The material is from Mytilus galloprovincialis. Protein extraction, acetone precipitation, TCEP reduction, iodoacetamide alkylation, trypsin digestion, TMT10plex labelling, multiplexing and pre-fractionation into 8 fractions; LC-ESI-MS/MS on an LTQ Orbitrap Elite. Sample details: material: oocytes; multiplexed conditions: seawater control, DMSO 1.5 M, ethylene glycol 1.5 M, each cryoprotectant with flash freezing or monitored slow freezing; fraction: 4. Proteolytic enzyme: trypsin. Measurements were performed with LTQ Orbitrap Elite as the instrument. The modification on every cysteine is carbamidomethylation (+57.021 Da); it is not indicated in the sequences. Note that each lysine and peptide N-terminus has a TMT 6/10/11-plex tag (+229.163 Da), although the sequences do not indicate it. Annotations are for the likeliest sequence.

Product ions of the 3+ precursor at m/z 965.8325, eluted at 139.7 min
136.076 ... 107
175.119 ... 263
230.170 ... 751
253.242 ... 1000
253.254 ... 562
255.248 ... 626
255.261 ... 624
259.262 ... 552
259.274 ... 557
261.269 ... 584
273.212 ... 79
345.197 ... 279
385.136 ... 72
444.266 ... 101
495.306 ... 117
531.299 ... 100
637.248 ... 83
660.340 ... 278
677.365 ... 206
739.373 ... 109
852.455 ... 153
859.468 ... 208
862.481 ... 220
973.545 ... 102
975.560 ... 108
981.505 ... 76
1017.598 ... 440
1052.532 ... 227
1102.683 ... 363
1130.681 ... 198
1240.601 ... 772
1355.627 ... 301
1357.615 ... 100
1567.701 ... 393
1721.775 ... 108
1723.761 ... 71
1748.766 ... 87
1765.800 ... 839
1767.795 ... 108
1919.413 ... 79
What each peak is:
136.076	imm. Y
175.119	y1
230.170	tag ion
345.197	b1
385.136	int(PDDG)
444.266	b2
531.299	b3
660.340	b4
739.373	y6
852.455	y7
981.505	y8
1017.598	b5
1052.532	y9
1102.683	a6
1130.681	b6
1240.601	y11
1355.627	y12
1567.701	y14
1748.766	y16-17
1765.800	y16
Putative IDs:
- DVSEKIPTPDDGMAEISSYNLR	0.99
Modified residues: only the fixed ones
Monoisotopic mass: 2894.4737 Da
Precursor error: +0.7 ppm
Matched intensity: 49%
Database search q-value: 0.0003
Protein match: NADH dehydrogenase (Ubiquinone) Fe-S protein 8 (MGAL_10B048835, A0A8B6F6S0)